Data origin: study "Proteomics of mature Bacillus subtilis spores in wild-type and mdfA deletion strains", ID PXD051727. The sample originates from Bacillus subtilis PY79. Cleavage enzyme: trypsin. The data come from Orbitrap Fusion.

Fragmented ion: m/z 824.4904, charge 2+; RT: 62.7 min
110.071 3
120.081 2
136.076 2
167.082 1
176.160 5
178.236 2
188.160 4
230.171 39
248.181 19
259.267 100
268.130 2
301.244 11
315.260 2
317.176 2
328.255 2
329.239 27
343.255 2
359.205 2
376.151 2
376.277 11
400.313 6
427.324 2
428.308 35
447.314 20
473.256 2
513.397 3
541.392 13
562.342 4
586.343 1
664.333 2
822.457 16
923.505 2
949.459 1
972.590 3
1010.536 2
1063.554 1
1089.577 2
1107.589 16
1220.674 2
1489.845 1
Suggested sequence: [TMT6plex]-VVIPSTPYDAK[TMT6plex]
Estimated confidence: almost certain
Next best: none in contention
Elemental formula: C71[13C]8H128N14[15N]2O21 | Calculated mass: 1646.9649 Da | Explained intensity: 57% | Bond coverage: 9 of 10 | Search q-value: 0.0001 | From protein: Pyruvate dehydrogenase E1 component subunit beta (pdhB, P21882) | Organism: Bacillus subtilis | Order not shown by the fragments: P7-Y8
Assignments: 376.277 y1; 447.314 y2; 562.342 y3; 822.457 y5; 923.505 y6; 1010.536 y7; 1107.589 y8; 1220.674 y9; 329.239 b1; 428.308 b2; 541.392 b3; 1089.577 y8-H2O; 301.244 a1; 400.313 a2; 513.397 a3; 376.151 int(PYD); 136.076 imm Y; 230.171 intact tag